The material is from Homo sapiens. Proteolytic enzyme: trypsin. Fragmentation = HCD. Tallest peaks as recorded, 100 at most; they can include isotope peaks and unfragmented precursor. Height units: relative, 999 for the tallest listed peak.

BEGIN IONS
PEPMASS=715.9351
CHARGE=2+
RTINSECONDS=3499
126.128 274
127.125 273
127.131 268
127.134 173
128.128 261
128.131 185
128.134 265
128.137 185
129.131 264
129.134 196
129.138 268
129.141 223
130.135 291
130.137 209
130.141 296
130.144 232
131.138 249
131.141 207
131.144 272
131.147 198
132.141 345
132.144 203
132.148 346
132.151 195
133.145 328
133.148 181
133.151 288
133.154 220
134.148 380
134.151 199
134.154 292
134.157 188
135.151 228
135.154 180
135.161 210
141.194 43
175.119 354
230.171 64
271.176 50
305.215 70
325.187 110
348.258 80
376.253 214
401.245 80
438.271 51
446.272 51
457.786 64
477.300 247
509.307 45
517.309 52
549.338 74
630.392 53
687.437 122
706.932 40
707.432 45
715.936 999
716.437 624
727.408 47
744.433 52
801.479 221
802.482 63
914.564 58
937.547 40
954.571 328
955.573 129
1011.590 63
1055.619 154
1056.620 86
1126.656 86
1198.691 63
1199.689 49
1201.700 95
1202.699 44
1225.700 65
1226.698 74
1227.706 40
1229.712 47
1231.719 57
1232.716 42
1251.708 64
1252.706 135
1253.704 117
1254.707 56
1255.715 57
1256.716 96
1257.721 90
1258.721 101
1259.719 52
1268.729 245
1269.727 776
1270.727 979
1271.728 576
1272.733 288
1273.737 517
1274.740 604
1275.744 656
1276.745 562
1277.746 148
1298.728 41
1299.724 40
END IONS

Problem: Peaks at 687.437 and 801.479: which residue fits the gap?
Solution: They sit 114.042 apart, and that matches asparagine (N) (residue mass 114.043).

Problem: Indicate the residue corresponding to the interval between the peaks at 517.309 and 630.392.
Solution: They sit 113.083 apart, and that matches leucine or isoleucine (L/I) (residue mass 113.084).

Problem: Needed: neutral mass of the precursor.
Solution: It is 1429.856 Da, since (m/z − 1.00728) × 2 gives that value.

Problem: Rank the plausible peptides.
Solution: [+304.2071]-ATPINLASAIR [confident]

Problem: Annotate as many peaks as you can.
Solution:
ion	m/z
tag reporter	126.128
tag reporter	127.125
tag reporter	127.131
tag reporter	127.134
tag reporter	128.128
tag reporter	128.131
tag reporter	128.134
tag reporter	128.137
tag reporter	129.131
tag reporter	129.134
tag reporter	129.138
tag reporter	129.141
tag reporter	130.135
tag reporter	130.137
tag reporter	130.141
tag reporter	130.144
tag reporter	131.138
tag reporter	131.141
tag reporter	131.144
tag reporter	131.147
tag reporter	132.141
tag reporter	132.144
tag reporter	132.148
tag reporter	132.151
tag reporter	133.145
tag reporter	133.148
tag reporter	133.151
tag reporter	133.154
tag reporter	134.148
tag reporter	134.151
tag reporter	134.154
tag reporter	134.157
tag reporter	135.151
tag reporter	135.154
tag reporter	135.161
y1	175.119
y2-NH3	271.176
whole tag	305.215
int PIN	325.187
a1	348.258
b1	376.253
int PINL	438.271
y4	446.272
b2	477.300
int PINLA	509.307
y5	517.309
y6	630.392
b4	687.437
prec-H2O^2+	706.932
prec-H2O^2+ 13C	707.432
prec^2+	715.936
prec^2+ 13C	716.437
y7-NH3	727.408
y7	744.433
b5	801.479
b5 13C	802.482
b6	914.564
y9-NH3	937.547
y9	954.571
y9 13C	955.573
y10	1055.619
y10 13C	1056.620